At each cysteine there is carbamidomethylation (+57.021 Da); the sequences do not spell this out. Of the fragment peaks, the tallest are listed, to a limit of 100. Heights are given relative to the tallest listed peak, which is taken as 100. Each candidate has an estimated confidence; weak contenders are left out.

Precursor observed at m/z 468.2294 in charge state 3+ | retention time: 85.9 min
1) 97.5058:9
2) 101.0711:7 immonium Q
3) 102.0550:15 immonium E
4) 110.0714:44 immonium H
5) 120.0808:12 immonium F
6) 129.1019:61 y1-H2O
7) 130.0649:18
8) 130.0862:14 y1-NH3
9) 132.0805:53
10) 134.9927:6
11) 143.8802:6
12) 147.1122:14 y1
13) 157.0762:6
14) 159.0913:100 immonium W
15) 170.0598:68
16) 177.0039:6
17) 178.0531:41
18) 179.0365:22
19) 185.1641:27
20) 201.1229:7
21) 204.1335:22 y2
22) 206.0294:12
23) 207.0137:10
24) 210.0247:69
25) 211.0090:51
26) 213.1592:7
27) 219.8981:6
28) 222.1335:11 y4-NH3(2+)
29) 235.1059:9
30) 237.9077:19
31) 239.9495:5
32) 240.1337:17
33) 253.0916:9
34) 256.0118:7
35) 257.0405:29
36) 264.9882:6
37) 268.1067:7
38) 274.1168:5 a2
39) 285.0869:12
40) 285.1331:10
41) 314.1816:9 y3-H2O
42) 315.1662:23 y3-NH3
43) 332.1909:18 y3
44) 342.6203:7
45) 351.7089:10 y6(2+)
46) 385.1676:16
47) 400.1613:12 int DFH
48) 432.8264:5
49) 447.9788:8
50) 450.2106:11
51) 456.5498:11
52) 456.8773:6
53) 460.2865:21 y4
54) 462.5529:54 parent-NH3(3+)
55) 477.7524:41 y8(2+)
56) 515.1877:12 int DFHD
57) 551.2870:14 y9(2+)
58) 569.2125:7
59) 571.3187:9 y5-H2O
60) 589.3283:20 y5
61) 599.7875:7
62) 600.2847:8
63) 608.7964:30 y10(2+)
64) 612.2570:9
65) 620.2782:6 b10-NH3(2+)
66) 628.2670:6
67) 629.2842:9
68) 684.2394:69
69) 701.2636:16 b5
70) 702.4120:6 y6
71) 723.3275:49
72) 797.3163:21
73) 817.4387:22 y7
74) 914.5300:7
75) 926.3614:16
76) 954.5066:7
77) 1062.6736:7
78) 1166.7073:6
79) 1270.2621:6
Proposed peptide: WDFHDIEKQGK, 99%
Explained intensity: 42% | Cleavages seen: 10 of 10 | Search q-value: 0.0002 | Neutral mass: 1401.666 Da | Order not fixed by the main ion series: none

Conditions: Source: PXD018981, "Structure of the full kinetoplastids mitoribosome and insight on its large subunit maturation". Organisms in this study: Leishmania tarentolae and Trypanosoma cruzi cruzi. Cleavage enzyme: trypsin. The instrument was Q Exactive.